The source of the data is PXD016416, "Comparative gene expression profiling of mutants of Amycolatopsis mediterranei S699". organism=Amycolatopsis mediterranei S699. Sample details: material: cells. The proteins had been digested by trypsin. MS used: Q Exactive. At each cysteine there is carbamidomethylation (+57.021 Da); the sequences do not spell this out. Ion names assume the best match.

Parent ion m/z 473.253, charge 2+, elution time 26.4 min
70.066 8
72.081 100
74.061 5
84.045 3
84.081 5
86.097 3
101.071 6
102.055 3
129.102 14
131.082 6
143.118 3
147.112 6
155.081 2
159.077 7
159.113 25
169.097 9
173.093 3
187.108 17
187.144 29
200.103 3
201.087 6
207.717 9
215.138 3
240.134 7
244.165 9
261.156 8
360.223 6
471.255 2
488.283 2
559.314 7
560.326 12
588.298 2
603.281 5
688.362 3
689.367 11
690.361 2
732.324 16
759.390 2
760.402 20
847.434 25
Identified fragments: imm(V) at 72.081 | imm(E-H2O) at 84.045 | imm(K-NH3) at 84.081 | imm(Q) at 101.071 | imm(E) at 102.055 | y1-H2O at 129.102 | SA-CO internal at 131.082 | y1 at 147.112 | SA internal at 159.077 | a2 at 159.113 | b2-H2O at 169.097 | AE-CO internal at 173.093 | b2 at 187.108 | AQ internal at 200.103 | AE internal at 201.087 | b3-H2O at 240.134 | y2 at 261.156 | y3 at 360.223 | y4-NH3 at 471.255 | y4 at 488.283 | y5 at 559.314 | y6 at 688.362 | y7 at 759.390
Interpretation: VSAEAQVNK - 99%
Explained intensity: 60%; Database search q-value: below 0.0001; From protein: Penicillin binding protein (RAM_45425, A0A9R0UE55); Protein positions: 329-337; Protein's organism: Amycolatopsis mediterranei